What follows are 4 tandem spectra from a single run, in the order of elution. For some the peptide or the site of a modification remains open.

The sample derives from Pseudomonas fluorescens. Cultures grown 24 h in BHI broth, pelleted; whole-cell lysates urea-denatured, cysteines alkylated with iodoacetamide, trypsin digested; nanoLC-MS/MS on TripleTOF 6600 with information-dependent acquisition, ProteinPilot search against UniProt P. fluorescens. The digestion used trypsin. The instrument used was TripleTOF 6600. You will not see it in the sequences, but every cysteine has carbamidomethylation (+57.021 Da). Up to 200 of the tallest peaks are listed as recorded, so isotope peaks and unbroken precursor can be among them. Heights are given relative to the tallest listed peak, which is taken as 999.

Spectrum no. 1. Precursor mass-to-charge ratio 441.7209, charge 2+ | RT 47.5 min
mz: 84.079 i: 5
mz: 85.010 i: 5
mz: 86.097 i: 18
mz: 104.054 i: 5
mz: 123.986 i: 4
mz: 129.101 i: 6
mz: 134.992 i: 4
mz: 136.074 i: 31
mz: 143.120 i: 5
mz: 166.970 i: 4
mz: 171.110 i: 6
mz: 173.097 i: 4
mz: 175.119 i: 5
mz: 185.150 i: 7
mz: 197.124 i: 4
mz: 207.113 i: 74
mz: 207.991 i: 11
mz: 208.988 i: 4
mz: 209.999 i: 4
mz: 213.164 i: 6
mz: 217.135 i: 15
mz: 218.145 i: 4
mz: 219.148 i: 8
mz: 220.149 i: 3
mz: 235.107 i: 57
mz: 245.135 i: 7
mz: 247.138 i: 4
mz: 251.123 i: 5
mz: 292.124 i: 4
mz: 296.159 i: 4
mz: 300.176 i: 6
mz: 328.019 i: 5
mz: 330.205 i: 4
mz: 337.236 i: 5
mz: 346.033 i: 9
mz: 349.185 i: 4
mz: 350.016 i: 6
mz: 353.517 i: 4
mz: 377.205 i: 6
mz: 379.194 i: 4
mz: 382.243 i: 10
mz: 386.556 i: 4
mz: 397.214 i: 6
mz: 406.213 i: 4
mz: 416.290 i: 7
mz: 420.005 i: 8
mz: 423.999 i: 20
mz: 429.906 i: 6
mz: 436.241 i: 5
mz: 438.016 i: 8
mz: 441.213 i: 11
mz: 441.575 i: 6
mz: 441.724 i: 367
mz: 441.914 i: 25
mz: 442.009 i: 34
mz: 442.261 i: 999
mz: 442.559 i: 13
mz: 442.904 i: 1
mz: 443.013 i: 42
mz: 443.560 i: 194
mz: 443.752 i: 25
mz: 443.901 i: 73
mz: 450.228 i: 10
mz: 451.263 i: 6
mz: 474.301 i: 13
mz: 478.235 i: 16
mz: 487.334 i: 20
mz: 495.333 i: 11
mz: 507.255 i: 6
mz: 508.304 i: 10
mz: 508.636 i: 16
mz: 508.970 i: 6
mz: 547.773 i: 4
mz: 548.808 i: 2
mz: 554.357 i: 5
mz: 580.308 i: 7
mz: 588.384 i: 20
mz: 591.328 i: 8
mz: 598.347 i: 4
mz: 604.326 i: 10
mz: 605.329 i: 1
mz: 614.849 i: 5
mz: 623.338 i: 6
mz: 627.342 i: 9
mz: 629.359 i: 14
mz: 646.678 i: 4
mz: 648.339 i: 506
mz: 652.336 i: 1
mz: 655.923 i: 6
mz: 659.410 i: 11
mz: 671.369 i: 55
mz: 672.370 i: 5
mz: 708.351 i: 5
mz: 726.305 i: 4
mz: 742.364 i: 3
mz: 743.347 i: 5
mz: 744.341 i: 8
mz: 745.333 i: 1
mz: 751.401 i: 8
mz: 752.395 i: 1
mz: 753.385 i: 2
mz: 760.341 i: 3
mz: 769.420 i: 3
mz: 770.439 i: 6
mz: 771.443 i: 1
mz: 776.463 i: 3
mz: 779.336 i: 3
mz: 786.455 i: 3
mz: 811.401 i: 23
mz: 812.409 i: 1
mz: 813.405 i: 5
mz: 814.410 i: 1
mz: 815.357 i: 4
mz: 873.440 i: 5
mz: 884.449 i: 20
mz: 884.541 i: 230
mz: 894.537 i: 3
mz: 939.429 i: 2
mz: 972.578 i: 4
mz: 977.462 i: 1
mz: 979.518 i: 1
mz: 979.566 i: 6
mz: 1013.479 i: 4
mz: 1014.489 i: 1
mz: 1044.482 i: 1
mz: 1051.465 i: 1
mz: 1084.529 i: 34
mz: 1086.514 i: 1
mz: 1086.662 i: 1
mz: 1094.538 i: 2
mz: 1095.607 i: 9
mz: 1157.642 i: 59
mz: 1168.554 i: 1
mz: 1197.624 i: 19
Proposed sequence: AYGIEMAK - weak
Neutral mass: 881.427 Da
Ions assigned:
648.34  y6
441.72  parent++
207.11  a2
235.11  b2
136.07  immonium Y
811.40  y7
86.10  immonium L/I
478.24  y4
591.33  y5
129.10  y1-H2O
104.05  immonium M
292.12  b3
296.16  y5++
349.19  y3
812.41  y7 isotope

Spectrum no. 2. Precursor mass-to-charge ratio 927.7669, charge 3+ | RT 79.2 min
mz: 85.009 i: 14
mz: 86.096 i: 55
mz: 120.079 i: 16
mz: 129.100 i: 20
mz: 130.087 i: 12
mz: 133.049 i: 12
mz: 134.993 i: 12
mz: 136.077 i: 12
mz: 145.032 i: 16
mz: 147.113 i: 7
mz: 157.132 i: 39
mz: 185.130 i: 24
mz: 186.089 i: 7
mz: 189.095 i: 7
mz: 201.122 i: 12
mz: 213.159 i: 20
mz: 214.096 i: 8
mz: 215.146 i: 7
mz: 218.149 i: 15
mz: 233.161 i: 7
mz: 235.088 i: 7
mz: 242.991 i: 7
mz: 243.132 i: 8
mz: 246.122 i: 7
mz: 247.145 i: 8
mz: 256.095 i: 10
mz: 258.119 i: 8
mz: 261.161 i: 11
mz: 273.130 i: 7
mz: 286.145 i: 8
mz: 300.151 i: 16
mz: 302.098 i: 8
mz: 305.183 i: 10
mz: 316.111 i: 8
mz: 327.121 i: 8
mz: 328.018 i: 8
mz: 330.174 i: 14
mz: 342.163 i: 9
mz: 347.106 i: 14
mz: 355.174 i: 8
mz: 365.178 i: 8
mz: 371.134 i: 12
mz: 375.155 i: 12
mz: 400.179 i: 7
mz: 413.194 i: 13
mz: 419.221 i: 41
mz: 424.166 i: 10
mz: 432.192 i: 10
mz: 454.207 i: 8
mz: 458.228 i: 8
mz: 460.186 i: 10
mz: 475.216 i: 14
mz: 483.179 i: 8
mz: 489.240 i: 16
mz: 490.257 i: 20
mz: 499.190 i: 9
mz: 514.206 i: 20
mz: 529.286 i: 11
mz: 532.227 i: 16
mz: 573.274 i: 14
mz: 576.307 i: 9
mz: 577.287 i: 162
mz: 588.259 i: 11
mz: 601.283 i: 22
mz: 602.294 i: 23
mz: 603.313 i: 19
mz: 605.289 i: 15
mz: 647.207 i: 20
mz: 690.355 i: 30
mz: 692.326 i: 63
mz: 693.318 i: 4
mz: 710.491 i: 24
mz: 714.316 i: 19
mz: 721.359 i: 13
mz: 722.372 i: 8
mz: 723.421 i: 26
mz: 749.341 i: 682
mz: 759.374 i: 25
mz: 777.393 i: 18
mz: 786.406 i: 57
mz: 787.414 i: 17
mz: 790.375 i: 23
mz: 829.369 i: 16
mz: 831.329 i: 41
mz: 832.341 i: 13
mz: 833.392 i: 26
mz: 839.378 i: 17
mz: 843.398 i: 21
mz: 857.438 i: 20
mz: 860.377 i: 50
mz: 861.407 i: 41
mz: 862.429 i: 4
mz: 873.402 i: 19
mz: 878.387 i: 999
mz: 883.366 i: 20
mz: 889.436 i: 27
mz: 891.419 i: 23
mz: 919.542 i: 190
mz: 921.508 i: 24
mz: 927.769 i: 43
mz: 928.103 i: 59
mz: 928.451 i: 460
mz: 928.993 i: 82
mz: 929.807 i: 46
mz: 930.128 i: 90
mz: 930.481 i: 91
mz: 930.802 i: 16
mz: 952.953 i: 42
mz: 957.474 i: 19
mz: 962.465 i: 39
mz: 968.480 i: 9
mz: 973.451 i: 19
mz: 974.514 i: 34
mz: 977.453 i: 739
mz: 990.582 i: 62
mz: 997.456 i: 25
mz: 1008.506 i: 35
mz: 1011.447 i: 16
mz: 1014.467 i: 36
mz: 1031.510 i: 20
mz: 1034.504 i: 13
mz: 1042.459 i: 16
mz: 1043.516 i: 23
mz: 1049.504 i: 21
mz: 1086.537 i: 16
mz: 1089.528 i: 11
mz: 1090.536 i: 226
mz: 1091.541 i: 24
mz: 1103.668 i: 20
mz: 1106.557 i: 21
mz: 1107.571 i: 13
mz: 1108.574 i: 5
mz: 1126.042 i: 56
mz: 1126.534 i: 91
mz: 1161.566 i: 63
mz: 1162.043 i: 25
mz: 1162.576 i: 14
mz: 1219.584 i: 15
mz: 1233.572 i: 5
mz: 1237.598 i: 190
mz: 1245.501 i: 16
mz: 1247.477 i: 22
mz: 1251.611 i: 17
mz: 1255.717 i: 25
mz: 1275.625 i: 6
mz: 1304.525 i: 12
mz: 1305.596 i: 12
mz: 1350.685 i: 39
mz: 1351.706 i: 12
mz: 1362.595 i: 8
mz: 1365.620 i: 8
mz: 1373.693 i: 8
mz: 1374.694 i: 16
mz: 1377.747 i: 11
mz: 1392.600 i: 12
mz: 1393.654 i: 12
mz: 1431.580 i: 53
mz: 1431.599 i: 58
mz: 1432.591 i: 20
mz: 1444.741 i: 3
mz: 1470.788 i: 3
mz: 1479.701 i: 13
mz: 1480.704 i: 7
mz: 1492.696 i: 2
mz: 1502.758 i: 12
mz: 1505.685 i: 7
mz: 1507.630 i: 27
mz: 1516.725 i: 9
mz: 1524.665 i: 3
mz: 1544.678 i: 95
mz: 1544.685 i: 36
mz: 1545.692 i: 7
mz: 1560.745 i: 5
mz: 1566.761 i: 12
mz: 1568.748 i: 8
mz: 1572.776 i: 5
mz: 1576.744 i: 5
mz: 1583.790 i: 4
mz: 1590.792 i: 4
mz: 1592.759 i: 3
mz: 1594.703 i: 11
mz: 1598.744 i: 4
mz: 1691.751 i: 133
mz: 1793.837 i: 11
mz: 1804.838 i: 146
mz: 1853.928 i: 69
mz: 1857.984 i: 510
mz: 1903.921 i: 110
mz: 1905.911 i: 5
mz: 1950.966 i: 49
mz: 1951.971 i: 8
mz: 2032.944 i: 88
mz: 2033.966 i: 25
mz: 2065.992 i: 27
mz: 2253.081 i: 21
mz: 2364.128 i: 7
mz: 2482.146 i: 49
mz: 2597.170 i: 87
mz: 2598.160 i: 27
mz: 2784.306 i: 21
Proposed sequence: LADCAGQDPMRSELFLVEGDSAGGSAK - strong; or LADCAGQDPM[Oxidation]RAELFLVEGDSAGGSAK - very weak
Mass error: +1.6 ppm
Backbone bonds with an ion: 21 of 26
Neutral mass: 2780.279 Da
Order not fixed by the main ion series: L1-A2, G6-Q7, M10-R11, S12-E13
Ions assigned under the best match:
878.39  y10
977.45  y11
749.34  y9
1090.54  y12
1237.60  y13
577.29  y7
1804.84  b16
1691.75  b15
1903.92  b17
2032.94  b18
2597.17  y25
1853.93  y18
692.33  y8
1161.57  y23++
928.10  parent+++ isotope
1431.60  b13
1126.04  y22++
86.10  immonium L/I
860.38  y10-H2O
2482.15  y24
1950.97  y19
927.77  parent+++
419.22  y5
831.33  b8
1350.69  y14
157.13  a2
1544.69  b14
2598.16  y25 isotope
2065.99  y20
185.13  b2
1091.54  y12 isotope
490.26  y6
213.16  internal-LV
1432.59  b13 isotope
300.15  b3
120.08  immonium F
218.15  y2
1219.58  y13-H2O
201.12  y2-NH3
1566.76  y16
130.09  y1-NH3
261.16  internal-LF
305.18  y3
432.19  a4
460.19  b4
243.13  internal-EL
1951.97  y19 isotope
302.10  internal-EGD
1545.69  b14 isotope
186.09  internal-GQ
147.11  y1

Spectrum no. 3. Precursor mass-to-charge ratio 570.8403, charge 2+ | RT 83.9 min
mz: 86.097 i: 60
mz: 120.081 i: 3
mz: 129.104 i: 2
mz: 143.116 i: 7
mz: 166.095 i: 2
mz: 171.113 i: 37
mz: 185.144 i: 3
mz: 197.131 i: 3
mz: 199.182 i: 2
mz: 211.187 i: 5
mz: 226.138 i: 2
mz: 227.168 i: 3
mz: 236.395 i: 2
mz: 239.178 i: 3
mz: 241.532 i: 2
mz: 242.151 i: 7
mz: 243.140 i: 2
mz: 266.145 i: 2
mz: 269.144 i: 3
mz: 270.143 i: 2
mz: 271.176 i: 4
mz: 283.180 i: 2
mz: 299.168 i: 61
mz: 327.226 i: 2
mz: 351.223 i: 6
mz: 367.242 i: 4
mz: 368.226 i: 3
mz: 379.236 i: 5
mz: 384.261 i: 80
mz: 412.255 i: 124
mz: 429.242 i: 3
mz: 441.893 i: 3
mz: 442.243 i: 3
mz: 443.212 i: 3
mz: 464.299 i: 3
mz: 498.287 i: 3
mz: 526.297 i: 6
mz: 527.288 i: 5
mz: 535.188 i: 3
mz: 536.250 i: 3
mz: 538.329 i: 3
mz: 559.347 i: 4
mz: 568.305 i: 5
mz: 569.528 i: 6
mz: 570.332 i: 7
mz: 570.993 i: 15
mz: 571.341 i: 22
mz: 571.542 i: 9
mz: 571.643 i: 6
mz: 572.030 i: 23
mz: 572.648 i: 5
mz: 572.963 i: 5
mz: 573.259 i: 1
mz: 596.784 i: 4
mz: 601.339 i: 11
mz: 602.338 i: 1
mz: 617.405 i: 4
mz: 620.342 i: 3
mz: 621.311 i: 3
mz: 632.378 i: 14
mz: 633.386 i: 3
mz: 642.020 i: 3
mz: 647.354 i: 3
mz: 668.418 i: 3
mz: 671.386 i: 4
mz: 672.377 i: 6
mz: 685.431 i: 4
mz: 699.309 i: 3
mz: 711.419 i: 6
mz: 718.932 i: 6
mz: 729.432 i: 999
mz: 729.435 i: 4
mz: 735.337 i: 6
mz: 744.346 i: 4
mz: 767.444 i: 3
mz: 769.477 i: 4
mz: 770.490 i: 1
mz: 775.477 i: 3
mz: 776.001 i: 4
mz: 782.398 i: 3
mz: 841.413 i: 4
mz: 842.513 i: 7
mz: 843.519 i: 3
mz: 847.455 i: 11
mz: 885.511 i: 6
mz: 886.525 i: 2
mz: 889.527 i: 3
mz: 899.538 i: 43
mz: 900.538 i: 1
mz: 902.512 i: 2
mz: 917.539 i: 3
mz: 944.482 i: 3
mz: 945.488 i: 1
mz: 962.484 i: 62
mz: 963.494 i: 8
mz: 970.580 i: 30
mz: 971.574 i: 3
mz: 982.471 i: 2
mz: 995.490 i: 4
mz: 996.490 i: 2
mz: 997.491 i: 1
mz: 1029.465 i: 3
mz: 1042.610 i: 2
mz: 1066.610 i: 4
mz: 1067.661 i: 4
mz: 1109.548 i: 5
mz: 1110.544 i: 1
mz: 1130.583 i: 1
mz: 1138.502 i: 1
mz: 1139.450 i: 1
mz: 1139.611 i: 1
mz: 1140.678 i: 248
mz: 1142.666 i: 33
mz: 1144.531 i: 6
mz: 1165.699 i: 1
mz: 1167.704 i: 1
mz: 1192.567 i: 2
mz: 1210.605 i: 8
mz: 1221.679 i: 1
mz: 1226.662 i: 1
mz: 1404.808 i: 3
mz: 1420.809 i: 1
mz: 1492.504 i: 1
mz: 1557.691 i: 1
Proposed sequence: GIAGIPPAIFGK - weak; or GLAGIPPAIFGK - weak
Neutral mass: 1139.666 Da
Ions assigned under the best match:
729.43  y7
1140.68  parent
412.26  b5
384.26  a5
299.17  b4
86.10  immonium L/I
899.54  y9
171.11  b2
970.58  y10
632.38  y6
143.12  a2
242.15  b3
842.51  y8
379.24  internal-IPPA
271.18  a4
633.39  y6 isotope
843.52  y8 isotope
120.08  immonium F
129.10  y1-H2O
900.54  y9 isotope

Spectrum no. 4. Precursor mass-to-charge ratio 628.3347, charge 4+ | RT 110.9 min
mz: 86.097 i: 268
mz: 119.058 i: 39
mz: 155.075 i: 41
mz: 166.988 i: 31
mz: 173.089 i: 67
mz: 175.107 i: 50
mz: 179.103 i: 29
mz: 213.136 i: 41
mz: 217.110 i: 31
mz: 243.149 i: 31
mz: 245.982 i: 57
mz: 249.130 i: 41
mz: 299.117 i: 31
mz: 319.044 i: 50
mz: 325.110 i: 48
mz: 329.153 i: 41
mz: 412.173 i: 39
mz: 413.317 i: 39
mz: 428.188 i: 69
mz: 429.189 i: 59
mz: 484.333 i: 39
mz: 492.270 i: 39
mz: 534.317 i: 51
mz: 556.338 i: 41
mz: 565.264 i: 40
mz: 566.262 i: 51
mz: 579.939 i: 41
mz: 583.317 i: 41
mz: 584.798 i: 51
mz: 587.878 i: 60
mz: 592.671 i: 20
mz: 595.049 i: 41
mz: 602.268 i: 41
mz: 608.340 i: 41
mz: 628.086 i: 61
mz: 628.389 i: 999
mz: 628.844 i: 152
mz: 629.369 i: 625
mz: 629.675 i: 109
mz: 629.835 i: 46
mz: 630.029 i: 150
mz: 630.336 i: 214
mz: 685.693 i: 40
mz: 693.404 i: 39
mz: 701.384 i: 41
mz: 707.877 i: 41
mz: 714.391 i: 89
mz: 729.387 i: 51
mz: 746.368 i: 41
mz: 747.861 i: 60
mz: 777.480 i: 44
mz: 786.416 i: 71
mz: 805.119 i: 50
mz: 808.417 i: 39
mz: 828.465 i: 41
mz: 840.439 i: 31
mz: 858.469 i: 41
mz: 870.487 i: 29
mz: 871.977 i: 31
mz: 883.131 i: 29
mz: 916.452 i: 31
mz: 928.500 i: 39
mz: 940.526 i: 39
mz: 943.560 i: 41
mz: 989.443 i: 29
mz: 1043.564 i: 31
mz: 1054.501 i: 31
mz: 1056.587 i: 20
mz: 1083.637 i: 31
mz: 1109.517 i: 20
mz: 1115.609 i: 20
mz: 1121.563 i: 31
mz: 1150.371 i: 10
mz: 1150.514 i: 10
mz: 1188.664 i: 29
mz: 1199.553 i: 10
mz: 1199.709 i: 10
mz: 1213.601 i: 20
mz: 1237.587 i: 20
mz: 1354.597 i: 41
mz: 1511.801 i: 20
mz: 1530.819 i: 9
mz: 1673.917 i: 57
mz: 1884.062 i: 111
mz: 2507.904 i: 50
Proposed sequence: no reliable match
Neutral mass: 2509.310 Da